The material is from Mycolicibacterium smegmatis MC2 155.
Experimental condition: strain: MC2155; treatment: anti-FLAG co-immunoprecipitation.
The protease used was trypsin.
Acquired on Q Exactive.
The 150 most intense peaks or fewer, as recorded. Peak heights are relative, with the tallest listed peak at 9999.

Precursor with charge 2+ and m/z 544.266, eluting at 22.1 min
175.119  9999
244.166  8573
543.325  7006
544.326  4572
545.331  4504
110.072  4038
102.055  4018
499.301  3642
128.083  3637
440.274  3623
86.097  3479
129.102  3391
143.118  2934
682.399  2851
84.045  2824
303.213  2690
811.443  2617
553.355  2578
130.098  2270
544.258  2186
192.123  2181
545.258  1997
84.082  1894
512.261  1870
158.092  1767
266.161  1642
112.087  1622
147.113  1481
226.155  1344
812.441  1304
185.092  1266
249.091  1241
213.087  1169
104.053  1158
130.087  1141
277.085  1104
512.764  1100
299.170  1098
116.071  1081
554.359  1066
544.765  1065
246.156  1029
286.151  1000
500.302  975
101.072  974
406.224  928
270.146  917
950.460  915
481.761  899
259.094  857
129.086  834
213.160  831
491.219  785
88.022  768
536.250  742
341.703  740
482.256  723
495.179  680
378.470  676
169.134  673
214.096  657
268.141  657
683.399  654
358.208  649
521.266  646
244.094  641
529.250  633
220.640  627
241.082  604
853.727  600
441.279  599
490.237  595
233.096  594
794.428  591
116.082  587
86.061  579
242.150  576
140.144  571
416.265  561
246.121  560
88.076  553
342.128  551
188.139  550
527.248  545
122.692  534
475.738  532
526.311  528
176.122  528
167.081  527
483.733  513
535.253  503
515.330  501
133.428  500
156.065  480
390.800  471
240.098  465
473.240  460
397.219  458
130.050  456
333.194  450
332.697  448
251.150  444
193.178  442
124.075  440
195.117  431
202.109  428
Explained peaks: [(84.045, "imm E-H2O"), (84.082, "imm K-NH3"), (86.097, "imm L/I"), (102.055, "imm E"), (104.053, "imm M"), (110.072, "imm H"), (112.087, "imm R-NH3"), (158.092, "y1-NH3"), (175.119, "y1"), (176.122, "y1 M+1"), (213.087, "b2-CH4SO"), (249.091, "a2"), (277.085, "b2"), (303.213, "y2"), (332.697, "y5-H2O++"), (333.194, "y5-NH3++"), (341.703, "y5++"), (342.128, "b3-CH4SO"), (397.219, "y6-H2O++"), (406.224, "y6++"), (440.274, "y3"), (441.279, "y3 M+1"), (512.261, "p-CH4SO++"), (512.764, "p-CH4SO++ M+1"), (535.253, "p-H2O++"), (553.355, "y4"), (554.359, "y4 M+1"), (682.399, "y5"), (683.399, "y5 M+1"), (811.443, "y6"), (812.441, "y6 M+1")]
ID: M[+15.9949]EEELHKR
Estimated confidence: 0.99
Mods: oxidation on M1
Calculated mass: 1086.5128 Da
Bonds covered: 6 of 7
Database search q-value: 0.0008
Measured neutral mass: 1086.517 Da
Residues the ladder does not order: M1-E2